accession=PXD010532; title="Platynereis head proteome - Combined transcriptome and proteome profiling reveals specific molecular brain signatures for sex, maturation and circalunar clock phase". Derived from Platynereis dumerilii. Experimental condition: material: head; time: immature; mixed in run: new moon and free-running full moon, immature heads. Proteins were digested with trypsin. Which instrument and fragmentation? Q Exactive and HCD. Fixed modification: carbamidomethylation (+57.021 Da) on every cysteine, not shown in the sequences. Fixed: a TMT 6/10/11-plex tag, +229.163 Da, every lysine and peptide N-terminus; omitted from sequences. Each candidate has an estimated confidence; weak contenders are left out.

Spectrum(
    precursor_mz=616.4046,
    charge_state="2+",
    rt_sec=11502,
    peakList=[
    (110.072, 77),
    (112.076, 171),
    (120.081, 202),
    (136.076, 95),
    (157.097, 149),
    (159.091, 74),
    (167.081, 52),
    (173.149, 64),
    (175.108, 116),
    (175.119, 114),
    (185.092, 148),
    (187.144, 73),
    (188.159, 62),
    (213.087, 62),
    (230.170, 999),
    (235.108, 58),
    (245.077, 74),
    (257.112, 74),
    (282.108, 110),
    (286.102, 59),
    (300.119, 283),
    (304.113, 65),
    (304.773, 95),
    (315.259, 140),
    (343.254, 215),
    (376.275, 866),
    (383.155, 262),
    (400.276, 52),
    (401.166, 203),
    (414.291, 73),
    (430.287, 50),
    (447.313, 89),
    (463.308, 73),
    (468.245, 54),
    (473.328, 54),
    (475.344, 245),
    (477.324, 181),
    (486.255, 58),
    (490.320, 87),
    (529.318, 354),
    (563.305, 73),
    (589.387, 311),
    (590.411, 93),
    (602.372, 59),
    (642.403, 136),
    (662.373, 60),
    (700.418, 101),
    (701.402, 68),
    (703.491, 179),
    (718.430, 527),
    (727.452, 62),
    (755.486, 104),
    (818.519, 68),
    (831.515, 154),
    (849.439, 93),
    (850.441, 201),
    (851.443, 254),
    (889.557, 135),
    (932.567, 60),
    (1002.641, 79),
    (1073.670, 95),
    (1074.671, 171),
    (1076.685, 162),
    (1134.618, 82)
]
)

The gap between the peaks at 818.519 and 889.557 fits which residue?
A difference of 71.038 is observed; it matches alanine (A), residue mass 71.037.

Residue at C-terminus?
Lysine, symbol K.

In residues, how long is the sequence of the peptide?
7 residues long.

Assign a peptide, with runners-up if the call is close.
1) LADLLTK, 99%

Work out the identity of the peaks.
376.275 = y1 | 477.324 = y2 | 590.411 = y3 | 703.491 = y4 | 818.519 = y5 | 889.557 = y6 | 343.254 = b1 | 414.291 = b2 | 529.318 = b3 | 642.403 = b4 | 755.486 = b5 | 315.259 = a1 | 230.170 = intact tag

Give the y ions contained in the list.
y1, y2, y3, y4, y5 and y6.

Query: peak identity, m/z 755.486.
You are looking at b5 at m/z 755.486, which corresponds to the first 5 residues (LADLL), charge 1+.